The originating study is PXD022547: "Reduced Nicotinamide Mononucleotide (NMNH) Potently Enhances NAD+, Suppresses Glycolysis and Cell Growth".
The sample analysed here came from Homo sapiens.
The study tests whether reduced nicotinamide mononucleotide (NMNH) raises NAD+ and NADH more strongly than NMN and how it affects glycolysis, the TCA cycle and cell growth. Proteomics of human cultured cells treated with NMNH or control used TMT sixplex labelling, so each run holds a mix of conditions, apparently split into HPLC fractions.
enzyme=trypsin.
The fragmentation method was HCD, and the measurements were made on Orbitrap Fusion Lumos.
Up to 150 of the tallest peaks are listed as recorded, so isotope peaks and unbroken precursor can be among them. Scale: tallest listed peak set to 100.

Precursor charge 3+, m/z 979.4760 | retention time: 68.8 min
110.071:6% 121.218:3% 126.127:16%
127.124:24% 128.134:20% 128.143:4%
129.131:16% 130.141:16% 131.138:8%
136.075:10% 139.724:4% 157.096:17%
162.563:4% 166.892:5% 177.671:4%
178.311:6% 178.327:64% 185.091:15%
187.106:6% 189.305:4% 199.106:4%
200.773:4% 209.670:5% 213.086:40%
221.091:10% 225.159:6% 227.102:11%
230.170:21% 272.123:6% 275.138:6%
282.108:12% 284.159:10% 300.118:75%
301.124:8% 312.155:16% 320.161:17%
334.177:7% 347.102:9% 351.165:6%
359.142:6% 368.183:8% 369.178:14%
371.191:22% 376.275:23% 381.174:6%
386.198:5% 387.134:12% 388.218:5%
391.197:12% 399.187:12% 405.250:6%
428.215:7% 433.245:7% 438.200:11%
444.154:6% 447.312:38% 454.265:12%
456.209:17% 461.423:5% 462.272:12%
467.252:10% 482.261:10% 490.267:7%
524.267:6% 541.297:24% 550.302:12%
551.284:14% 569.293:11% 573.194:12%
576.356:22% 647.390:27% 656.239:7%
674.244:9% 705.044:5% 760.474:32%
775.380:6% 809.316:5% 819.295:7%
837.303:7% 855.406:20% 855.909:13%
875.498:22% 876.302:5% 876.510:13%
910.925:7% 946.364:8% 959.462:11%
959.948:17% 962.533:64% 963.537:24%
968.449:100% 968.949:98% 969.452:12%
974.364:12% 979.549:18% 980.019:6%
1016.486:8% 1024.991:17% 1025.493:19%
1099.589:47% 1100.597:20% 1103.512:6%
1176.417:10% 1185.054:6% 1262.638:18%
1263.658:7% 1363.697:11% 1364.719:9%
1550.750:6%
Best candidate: SPDVGLYGVIPEC[Carbamidomethyl]GETYHSDLAEAK[TMT6plex] - 99%
Modified residues: carbamidomethylation on C13 and a TMT 6/10/11-plex tag on K25
Formula: C126[13C]4H199N30[15N]O44S
Monoisotopic mass: 2935.4112 Da
Error: -1.7 ppm
Explained intensity: 78%
Bond coverage: 19 of 24
From protein: Ras GTPase-activating-like protein IQGAP1 (IQGAP1, P46940)
Position in protein: 648-672
Taxon: Homo sapiens
Precursor neutral mass: 2935.406 Da
Order not fixed by the main ion series: S1-P2, Y7-V9, P11-E12, G14-E15
Ions assigned: 376.275: y1+, 447.312: y2+, 576.356: y3+, 647.390: y4+, 760.474: y5+, 875.498: y6+, 962.533: y7+, 1099.589: y8+, 550.302: y8++, 1262.638: y9+, 1363.697: y10+, 775.380: y12++, 855.406: y13++, 968.449: y15++, 1024.991: y16++, 185.091: b2+, 300.118: b3+, 399.187: b4+, 456.209: b5+, 569.293: b6+, 541.297: y8-H2O++, 910.925: y14-H2O++, 959.948: y15-NH3++, 1016.486: y16-NH3++, 282.108: b3-H2O+, 381.174: b4-H2O+, 438.200: b5-H2O+, 551.284: b6-H2O+, 157.096: a2+, 272.123: a3+, 371.191: a4+, 428.215: a5+, 199.106: internal-PE-CO, 213.086: internal-PD, 221.091: internal-YG, 227.102: internal-PE, 312.155: internal-PDV, 320.161: internal-YGV, 334.177: internal-GLY, 347.102: internal-EC[Carbamidomethyl]G, 369.178: internal-PDVG, 387.134: internal-PEC[Carbamidomethyl], 391.197: internal-GLYG, 433.245: internal-VGLY, 444.154: internal-PEC[Carbamidomethyl]G, 482.261: internal-PDVGL, 573.194: internal-PEC[Carbamidomethyl]GE, 674.244: internal-PEC[Carbamidomethyl]GET, 110.071: immonium H, 136.075: immonium Y, 230.170: tag ion, 126.127: tag reporter, 127.124: tag reporter, 128.134: tag reporter, 128.143: tag reporter, 129.131: tag reporter, 130.141: tag reporter, 131.138: tag reporter, 301.124: b3+ isotope, 855.909: y13++ isotope, 963.537: y7+ isotope, 968.949: y15++ isotope, 969.452: y15++ 2nd isotope, 1025.493: y16++ isotope, 1100.597: y8+ isotope